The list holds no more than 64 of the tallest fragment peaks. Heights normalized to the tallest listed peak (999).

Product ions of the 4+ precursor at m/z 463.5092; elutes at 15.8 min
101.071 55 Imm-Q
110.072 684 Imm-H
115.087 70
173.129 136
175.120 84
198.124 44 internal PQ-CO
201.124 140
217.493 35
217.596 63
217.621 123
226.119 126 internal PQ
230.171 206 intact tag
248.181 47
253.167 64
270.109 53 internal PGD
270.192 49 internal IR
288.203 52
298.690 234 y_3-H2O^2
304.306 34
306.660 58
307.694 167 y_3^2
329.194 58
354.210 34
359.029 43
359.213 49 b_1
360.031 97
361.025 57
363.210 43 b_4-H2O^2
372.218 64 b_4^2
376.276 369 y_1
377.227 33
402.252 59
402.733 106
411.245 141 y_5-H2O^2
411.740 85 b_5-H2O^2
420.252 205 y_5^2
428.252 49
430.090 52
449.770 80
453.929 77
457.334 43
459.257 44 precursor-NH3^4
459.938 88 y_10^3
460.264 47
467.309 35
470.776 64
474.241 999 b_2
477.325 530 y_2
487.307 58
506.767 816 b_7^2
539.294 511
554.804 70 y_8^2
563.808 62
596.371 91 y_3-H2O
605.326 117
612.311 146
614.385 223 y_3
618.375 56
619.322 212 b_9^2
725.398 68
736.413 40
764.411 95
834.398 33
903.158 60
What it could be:
1) (tmt)-EDIRPGDPQHTK(tmt) (prob. 0.99)
Elemental formula: C74[13C]8H133N21[15N]2O25
Cleavages seen: 7 of 11
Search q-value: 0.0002
Observed mass: 1850.008 Da

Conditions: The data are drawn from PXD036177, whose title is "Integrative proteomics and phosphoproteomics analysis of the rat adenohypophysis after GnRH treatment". Species of origin: Rattus norvegicus. The sample: material: adenohypophysis; multiplexed conditions: negative control and GnRH (gonadorelin) treated. Proteolysis: trypsin. Acquisition details: instrument Q Exactive HF, fragmentation HCD.